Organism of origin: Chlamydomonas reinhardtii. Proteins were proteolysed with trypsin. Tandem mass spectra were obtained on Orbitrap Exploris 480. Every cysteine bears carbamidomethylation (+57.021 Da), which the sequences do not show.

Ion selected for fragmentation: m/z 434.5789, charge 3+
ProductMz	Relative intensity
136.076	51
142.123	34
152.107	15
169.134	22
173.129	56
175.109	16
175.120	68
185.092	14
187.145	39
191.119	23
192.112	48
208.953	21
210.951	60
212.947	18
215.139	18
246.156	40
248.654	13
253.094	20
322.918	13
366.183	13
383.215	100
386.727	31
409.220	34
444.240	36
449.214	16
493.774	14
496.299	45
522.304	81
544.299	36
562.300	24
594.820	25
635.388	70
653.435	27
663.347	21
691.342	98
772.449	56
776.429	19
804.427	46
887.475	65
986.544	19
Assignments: 175.12 y1+, 409.22 y3+, 522.30 y4+, 635.39 y5+, 772.45 y6+, 386.73 y6++, 887.48 y7+, 444.24 y7++, 986.54 y8+, 493.77 y8++, 544.30 y9++, 594.82 y10++, 215.14 b2+, 187.15 a2+, 253.09 int DH
Ranked matches:
- LTTVDHLLFSR (99%)
Chemical formula: C59H96N16O17; Calculated mass: 1300.7139 Da; Mass error: +0.7 ppm; Explained intensity: 42%; Bonds covered: 9 of 10; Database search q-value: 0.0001; Source protein: Phytoene dehydrogenase (PDS, Q6J213); Protein positions: 382-392; Neutral mass: 1300.715 Da
Looks chimeric with: YRELELIHAR/3 at m/z 433.91, with 246.16 y2+, 383.22 y3+, 449.21 b3+, 496.30 y4+, 562.30 b4+, 691.34 b5+, 804.43 b6+